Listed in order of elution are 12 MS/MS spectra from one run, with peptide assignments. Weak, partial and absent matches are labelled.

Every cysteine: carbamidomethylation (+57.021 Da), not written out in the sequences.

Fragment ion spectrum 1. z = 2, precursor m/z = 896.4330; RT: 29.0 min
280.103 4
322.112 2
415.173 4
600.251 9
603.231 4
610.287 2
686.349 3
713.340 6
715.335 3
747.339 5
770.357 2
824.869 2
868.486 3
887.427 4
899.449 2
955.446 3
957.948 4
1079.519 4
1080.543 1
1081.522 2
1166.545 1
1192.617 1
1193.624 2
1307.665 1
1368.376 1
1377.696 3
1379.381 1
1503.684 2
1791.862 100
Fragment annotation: y5 = 610.287 | y10 = 1079.519 | y11 = 1192.617 | y13 = 1377.696 | b3 = 415.173 | b5 = 600.251 | b6 = 713.340 | b7 = 770.357 | b9 = 955.446 | b14 = 1503.684 | p-H2O(2+) = 887.427 | p = 1791.862
Top candidate: YHNANLGNANIYSANR - 0.90
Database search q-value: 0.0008
Observed mass: 1790.851 Da

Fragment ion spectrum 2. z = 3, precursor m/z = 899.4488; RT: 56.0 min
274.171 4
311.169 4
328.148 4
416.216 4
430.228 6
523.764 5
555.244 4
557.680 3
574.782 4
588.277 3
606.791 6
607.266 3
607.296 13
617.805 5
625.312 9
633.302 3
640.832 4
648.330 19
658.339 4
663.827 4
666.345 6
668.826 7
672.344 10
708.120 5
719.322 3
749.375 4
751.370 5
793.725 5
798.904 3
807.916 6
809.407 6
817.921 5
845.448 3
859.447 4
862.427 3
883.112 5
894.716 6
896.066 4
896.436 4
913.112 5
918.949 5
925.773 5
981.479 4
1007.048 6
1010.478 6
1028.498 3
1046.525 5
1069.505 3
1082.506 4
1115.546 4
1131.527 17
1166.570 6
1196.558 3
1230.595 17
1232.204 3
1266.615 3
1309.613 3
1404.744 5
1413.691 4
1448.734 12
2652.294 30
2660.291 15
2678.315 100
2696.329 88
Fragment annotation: no ion series assigned
Top candidate: no confident match
Observed mass: 2695.325 Da

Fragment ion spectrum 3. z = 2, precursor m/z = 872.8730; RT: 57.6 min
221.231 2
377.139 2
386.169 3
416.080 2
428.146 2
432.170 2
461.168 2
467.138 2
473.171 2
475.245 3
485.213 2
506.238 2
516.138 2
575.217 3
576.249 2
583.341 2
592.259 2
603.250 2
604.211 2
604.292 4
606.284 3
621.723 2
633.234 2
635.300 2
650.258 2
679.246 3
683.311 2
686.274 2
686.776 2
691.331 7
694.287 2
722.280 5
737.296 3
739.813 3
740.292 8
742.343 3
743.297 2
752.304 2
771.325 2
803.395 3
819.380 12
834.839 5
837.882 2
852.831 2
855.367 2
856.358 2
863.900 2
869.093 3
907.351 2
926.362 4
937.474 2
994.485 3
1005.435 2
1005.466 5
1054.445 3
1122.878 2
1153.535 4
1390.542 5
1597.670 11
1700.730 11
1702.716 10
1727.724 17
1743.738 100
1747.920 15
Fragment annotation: y4 = 475.245 | y5 = 604.292 | y6 = 691.331 | y7 = 819.380 | y8 = 1005.466 | y13 = 1597.670 | b6 = 740.292 | b7 = 926.362 | b8 = 1054.445 | y12-H2O(2+) = 739.813 | b4-NH3 = 461.168 | b5-H2O = 575.217 | b6-H2O = 722.280
Top candidate: FTNDN(deam)FWQSEDNVK - 0.40; alternatively FTN(deam)DNFWQSEDNVK - 0.35
Observed mass: 1743.731 Da

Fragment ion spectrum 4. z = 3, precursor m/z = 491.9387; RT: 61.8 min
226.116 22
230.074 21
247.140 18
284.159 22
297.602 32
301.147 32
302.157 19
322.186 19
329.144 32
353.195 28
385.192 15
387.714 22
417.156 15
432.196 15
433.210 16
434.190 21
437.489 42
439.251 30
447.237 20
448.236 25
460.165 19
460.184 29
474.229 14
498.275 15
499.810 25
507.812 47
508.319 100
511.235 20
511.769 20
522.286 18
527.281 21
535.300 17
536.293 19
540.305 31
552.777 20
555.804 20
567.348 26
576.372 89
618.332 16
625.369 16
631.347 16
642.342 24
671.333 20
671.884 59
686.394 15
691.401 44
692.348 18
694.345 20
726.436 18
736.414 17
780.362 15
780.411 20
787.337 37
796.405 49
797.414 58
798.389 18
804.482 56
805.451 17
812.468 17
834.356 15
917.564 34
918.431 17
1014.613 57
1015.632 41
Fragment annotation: y5 = 576.372 | y6 = 691.401 | y7 = 804.482 | y8 = 917.564 | y9 = 1014.613 | y9(2+) = 507.812 | y13(2+) = 671.884 | b5 = 460.184 | internal GN(deam)GV = 329.144 | internal PILD = 439.251 | internal PILDT = 540.305
Top candidate: MGN(deam)GVPILDTVTKK - 0.85
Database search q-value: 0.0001
Observed mass: 1472.794 Da

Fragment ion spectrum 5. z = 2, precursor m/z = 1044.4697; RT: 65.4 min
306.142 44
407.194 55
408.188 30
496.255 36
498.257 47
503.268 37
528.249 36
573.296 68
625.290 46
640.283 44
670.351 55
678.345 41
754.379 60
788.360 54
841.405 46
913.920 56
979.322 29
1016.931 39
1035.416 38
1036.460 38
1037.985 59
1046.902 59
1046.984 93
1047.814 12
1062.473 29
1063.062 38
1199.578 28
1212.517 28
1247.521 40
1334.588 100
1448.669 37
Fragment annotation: y4 = 496.255 | y5 = 625.290 | y6 = 788.360 | y10 = 1247.521 | y11 = 1334.588 | b7 = 754.379 | b8 = 841.405 | internal TAYA = 407.194
Top candidate: YTAYAALSN(deam)ACLYEGTYR - 0.40
Observed mass: 2086.925 Da

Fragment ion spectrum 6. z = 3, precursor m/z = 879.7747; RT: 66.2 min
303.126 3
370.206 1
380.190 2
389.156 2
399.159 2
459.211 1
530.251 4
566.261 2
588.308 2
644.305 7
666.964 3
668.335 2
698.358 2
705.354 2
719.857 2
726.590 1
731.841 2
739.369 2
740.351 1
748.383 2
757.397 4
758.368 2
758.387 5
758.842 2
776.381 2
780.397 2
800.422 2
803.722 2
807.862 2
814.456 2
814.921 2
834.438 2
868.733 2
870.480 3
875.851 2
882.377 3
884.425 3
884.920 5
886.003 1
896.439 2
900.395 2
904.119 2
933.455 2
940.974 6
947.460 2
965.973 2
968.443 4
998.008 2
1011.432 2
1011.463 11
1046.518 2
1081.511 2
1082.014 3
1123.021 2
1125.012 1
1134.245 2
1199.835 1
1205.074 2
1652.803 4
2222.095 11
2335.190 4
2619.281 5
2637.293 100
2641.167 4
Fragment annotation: y8 = 896.439 | y9 = 1011.463 | y14(2+) = 776.381 | y15 = 1652.803 | y16(2+) = 884.425 | y17(2+) = 940.974 | y20 = 2222.095 | y21 = 2335.190 | b4 = 303.126 | b6 = 530.251 | b7 = 644.305 | b8 = 757.397 | b9 = 870.480 | b8-H2O = 739.369 | b8-NH3 = 740.351 | b15-H2O(2+) = 748.383 | p = 2637.293 | y16(2+) 13C = 884.920
Top candidate: ASGSLNNILDTNKGQIN(deam)GMVSNFNK - 0.85
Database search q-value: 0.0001
Observed mass: 2636.302 Da

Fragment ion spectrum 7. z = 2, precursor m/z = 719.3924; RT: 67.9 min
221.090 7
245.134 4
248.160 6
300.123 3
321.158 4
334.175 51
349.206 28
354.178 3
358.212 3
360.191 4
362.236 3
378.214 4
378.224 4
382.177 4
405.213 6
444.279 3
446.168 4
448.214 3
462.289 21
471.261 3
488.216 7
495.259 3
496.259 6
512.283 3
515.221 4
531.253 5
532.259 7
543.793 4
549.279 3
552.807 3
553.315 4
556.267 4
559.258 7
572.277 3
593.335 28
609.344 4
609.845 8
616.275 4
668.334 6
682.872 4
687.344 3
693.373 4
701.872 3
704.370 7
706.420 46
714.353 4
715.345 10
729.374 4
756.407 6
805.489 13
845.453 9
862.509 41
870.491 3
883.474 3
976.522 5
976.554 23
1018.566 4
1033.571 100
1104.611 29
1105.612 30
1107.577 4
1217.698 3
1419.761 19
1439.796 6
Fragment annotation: y2 = 248.160 | y3 = 349.206 | y4 = 462.289 | y5 = 593.335 | y6 = 706.420 | y7 = 805.489 | y8 = 862.509 | y9 = 976.554 | y10 = 1033.571 | y11 = 1104.611 | y11(2+) = 552.807 | y12 = 1217.698 | y12(2+) = 609.344 | b2 = 221.090 | b3 = 334.175 | b4 = 405.213 | b9 = 845.453 | y4-H2O = 444.279 | y11-H2O(2+) = 543.793 | b6-NH3 = 559.258 | b7-NH3 = 616.275 | b8-H2O = 714.353 | b8-NH3 = 715.345 | y11 13C = 1105.612
Top candidate: GYLAGNGVLMITTK - 0.99
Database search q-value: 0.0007
Observed mass: 1436.770 Da

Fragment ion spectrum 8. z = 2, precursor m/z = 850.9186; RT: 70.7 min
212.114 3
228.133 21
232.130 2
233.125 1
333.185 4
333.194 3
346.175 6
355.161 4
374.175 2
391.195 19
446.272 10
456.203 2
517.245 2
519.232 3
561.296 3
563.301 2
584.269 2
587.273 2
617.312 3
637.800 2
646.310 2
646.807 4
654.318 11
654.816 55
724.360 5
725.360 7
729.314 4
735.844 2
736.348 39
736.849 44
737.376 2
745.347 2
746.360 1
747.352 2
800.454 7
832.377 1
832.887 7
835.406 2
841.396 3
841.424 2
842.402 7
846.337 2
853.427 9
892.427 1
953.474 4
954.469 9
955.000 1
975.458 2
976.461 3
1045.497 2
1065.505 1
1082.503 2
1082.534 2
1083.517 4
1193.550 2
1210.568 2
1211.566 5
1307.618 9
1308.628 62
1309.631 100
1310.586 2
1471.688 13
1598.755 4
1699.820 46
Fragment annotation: no ion series assigned
Top candidate: no peptide assigned
Observed mass: 1699.823 Da

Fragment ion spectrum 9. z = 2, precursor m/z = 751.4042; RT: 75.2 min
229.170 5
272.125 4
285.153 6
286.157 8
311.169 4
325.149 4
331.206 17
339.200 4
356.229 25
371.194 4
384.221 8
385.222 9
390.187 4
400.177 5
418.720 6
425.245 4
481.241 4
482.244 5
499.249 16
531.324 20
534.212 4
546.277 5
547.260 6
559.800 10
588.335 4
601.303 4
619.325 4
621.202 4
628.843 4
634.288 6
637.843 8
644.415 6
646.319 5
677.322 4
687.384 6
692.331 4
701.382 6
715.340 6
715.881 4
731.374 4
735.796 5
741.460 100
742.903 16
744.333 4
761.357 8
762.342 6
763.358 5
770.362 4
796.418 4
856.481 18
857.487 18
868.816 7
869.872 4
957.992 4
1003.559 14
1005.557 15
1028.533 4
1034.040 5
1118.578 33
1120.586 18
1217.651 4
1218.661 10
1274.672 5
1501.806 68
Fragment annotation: y3 = 331.206 | y5 = 531.324 | y6 = 644.415 | y7 = 741.460 | y8 = 856.481 | y9 = 1003.559 | y10 = 1118.578 | y10(2+) = 559.800 | y11 = 1217.651 | y12 = 1274.672 | y12(2+) = 637.843 | y13(2+) = 687.384 | y14(2+) = 715.881 | b4 = 285.153 | b5 = 384.221 | b6 = 499.249 | b7 = 646.319 | b8 = 761.357 | y12-H2O(2+) = 628.843 | b6-H2O = 481.241 | a5 = 356.229 | p-NH3(2+) = 742.903 | p = 1501.806 | internal GVD = 272.125 | internal VGVD = 371.194 | y8 13C = 857.487
Top candidate: AGVGVDFDPISIGVR - 0.99
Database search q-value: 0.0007
Observed mass: 1500.794 Da

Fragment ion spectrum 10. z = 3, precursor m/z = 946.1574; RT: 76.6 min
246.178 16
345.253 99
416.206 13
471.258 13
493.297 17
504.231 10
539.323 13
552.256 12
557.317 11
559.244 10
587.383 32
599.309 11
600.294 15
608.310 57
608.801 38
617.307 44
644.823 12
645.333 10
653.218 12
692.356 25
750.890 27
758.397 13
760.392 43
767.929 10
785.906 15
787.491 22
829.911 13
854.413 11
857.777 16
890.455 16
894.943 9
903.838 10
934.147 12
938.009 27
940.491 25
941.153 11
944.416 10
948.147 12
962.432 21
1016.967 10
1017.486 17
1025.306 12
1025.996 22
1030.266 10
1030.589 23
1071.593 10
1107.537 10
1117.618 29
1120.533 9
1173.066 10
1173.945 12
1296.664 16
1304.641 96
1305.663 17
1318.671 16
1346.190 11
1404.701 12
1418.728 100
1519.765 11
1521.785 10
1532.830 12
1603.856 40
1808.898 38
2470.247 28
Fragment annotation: y2 = 246.178 | y3 = 345.253 | y5 = 587.383 | y7 = 787.491 | y9 = 1030.589 | y10 = 1117.618 | y12 = 1318.671 | y14 = 1532.830 | y15 = 1603.856 | y18(2+) = 938.009 | b12 = 1120.533 | b14 = 1304.641 | y14-NH3(2+) = 758.397 | b6-H2O = 559.244 | p-NH3(3+) = 940.491
Top candidate: FTVN(deam)GGTANVGTIALTSNSNELSEIVVK - 0.70; alternatively FTVNGGTAN(deam)VGTIALTSNSNELSEIVVK - 0.10
Observed mass: 2835.450 Da

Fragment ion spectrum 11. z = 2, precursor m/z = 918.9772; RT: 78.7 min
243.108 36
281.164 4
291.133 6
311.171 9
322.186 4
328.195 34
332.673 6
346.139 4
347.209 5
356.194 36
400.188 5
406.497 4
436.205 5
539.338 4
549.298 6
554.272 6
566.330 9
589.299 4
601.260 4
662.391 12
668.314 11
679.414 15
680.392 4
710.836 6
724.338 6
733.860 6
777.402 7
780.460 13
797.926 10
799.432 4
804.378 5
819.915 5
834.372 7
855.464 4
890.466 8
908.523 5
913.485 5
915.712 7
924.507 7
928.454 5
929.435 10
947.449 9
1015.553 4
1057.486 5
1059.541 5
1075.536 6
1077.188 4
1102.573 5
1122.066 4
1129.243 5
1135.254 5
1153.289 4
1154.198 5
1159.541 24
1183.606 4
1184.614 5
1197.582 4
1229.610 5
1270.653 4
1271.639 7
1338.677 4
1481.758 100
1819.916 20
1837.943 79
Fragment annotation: y2 = 322.186 | y4 = 554.272 | y5 = 668.314 | y7 = 929.435 | y8 = 1057.486 | y10 = 1271.639 | y12 = 1481.758 | y13(2+) = 797.926 | y15(2+) = 890.466 | b3 = 243.108 | b4 = 356.194 | b6 = 566.330 | b7 = 679.414 | b8 = 780.460 | b9 = 908.523 | y3-NH3 = 436.205 | b6-NH3 = 549.298 | b7-NH3 = 662.391 | a4 = 328.195
Top candidate: GANLPLITQNFNTMFR - 0.99
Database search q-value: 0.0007
Observed mass: 1835.940 Da

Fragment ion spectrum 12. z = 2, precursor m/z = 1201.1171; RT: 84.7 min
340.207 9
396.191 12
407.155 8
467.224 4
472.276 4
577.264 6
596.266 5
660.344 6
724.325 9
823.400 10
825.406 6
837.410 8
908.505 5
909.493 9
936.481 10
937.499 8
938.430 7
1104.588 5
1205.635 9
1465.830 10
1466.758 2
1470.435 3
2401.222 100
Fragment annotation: y4 = 472.276 | y10 = 1104.588 | y11 = 1205.635 | b6 = 577.264 | b7 = 724.325 | b8 = 823.400 | b9 = 936.481 | b5-H2O = 396.191 | p = 2401.222 | internal ADGY = 407.155
Top candidate: GLADGYFVLPYTIGDYLAPDIK - 0.90
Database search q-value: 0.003
Observed mass: 2400.220 Da

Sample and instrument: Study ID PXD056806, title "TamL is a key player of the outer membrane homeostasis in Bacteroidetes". Organism of origin: Flavobacterium johnsoniae. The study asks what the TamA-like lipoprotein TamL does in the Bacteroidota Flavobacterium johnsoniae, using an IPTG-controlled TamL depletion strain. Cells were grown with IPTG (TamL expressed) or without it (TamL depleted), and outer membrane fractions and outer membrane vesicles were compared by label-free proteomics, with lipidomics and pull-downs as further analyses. Sample details: medium: CYE medium. The digestion used trypsin. Note that the instrument was timsTOF Pro.